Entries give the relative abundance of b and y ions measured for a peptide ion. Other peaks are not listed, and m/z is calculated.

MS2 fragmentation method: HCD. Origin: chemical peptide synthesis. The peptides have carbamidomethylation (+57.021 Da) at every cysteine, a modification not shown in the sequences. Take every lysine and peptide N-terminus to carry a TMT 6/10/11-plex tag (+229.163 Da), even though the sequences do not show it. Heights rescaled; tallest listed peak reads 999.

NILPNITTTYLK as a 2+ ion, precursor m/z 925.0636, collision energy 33
1. {344.21, 360} b(1)
2. {376.28, 260} y(1)
3. {457.30, 699} b(2)
4. {489.36, 140} y(2)
5. {570.38, 999} b(3)
6. {640.38, 20} y(9)++
7. {652.42, 130} y(3)
8. {667.43, 10} b(4)
9. {696.92, 10} y(10)++
10. {753.47, 110} y(4)
11. {781.48, 80} b(5)
12. {854.52, 100} y(5)
13. {894.56, 90} b(6)
14. {955.57, 140} y(6)
15. {995.61, 30} b(7)
16. {1068.65, 40} y(7)
17. {1096.66, 20} b(8)
18. {1182.69, 30} y(8)
19. {1197.70, 20} b(9)
20. {1279.75, 579} y(9)
21. {1360.77, 20} b(10)
22. {1392.83, 100} y(10)
23. {1473.85, 20} b(11)
24. {1505.91, 20} y(11)

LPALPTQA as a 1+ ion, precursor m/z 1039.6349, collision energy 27
1. {218.11, 20} y(2)
2. {319.16, 10} y(3)
3. {343.25, 320} b(1)
4. {416.21, 300} y(4)
5. {440.31, 20} b(2)
6. {511.34, 210} b(3)
7. {529.30, 70} y(5)
8. {624.43, 999} b(4)
9. {697.39, 470} y(7)
10. {721.48, 20} b(5)
11. {822.53, 40} b(6)
12. {950.59, 100} b(7)

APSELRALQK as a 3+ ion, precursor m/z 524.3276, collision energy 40
1. {252.67, 20} y(2)++
2. {301.21, 839} b(1)
3. {309.21, 10} y(3)++
4. {376.28, 529} y(1)
5. {398.26, 40} b(2)
6. {422.78, 40} y(5)++
7. {442.26, 180} b(6)++
8. {477.78, 30} b(7)++
9. {479.32, 979} y(6)++
10. {485.29, 200} b(3)
11. {504.33, 529} y(2)
12. {534.32, 40} b(8)++
13. {543.85, 50} y(7)++
14. {587.36, 140} y(8)++
15. {598.35, 70} b(9)++
16. {614.33, 999} b(4)
17. {617.42, 330} y(3)
18. {635.89, 719} y(9)++
19. {688.46, 450} y(4)
20. {727.42, 160} b(5)
21. {883.52, 10} b(6)
22. {1270.77, 20} y(9)

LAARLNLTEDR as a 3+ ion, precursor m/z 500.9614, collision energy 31
1. {175.12, 726} y(1)
2. {290.15, 454} y(2)
3. {321.22, 91} b(4)++
4. {520.24, 182} y(4)
5. {541.85, 91} b(8)++
6. {606.37, 545} b(9)++
7. {633.32, 91} y(5)
8. {663.88, 999} b(10)++
9. {747.36, 91} y(6)

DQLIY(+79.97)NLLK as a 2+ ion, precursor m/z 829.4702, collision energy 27
1. {345.20, 729} b(1)
2. {376.28, 999} y(1)
3. {473.26, 380} b(2)
4. {489.36, 250} y(2)
5. {586.34, 420} b(3)
6. {602.44, 150} y(3)
7. {699.42, 330} b(4)
8. {716.49, 150} y(4)
9. {942.45, 100} b(5)
10. {959.52, 250} y(5)
11. {1056.50, 110} b(6)
12. {1072.60, 220} y(6)
13. {1169.58, 170} b(7)
14. {1185.68, 230} y(7)
15. {1282.66, 370} b(8)
16. {1313.74, 130} y(8)